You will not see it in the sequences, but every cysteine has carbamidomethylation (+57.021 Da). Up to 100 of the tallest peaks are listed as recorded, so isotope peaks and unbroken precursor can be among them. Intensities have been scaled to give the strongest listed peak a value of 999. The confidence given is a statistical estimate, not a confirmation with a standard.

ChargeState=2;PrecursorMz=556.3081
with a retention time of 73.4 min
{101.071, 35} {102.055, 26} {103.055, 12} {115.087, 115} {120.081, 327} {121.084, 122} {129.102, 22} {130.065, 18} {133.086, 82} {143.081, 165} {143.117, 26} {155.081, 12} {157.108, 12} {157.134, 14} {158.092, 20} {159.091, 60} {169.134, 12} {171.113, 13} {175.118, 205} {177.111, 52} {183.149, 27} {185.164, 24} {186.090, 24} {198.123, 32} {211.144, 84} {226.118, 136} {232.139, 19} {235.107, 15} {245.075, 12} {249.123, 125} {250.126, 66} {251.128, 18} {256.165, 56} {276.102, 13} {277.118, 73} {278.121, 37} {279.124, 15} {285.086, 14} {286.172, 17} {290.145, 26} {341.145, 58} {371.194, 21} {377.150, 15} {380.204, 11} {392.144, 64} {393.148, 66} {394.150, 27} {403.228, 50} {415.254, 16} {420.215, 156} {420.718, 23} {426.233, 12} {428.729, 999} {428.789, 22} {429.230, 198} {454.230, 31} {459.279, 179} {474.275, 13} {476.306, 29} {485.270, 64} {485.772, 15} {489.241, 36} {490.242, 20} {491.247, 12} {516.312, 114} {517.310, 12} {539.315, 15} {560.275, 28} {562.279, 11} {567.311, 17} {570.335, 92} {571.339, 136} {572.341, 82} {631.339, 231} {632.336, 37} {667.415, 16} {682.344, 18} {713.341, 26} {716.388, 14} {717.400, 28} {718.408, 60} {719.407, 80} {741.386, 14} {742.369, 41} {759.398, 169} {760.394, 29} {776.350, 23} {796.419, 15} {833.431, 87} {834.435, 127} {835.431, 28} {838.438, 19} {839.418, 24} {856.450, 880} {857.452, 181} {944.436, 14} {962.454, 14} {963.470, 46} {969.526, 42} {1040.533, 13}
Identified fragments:
175.118 → y1
290.145 → y2
403.228 → y3
516.312 → y4
631.339 → y5
759.398 → y6
380.204 → y6²⁺
856.450 → y7
428.729 → y7²⁺
969.526 → y8
485.270 → y8²⁺
143.081 → b2
256.165 → b3
157.108 → y1-H2O
158.092 → y1-NH3
741.386 → y6-H2O
742.369 → y6-NH3
371.194 → y6-H2O²⁺
838.438 → y7-H2O
839.418 → y7-NH3
420.215 → y7-NH3²⁺
115.087 → a2
183.149 → int. LP-CO
198.123 → int. PQ-CO
211.144 → int. LP
226.118 → int. PQ
341.145 → int. PQD
454.230 → int. LPQD
567.311 → int. PQDLL
101.071 → imm(Q)
420.718 → y7-NH3²⁺ iso1
429.230 → y7²⁺ iso1
485.772 → y8²⁺ iso1
857.452 → y7 iso1
Possible identities:
* AALPQDLLDR	firm, 99%
Molecular formula: C48H82N14O16; Calculated mass: 1110.6033 Da; Mass error: -1.5 ppm; Bonds covered: 8 of 9; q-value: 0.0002; Protein: Lipoxygenase (AXG93_4776s1140, A0A176VTJ9); Position in protein: 696-705; Precursor neutral mass: 1110.602 Da

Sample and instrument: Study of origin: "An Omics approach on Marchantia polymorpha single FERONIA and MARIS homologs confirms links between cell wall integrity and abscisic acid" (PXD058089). Sample organism: Marchantia polymorpha. The sample: run type: fraction series; material: thallus with rhizoids; pooled conditions: Tak-1, Tak-2, Mpfer-1, Mpmri-1; extract: strong cation exchange fractionation; fraction: SCX fraction 6. Protease: trypsin. Instrument and fragmentation method: Q Exactive Plus, HCD.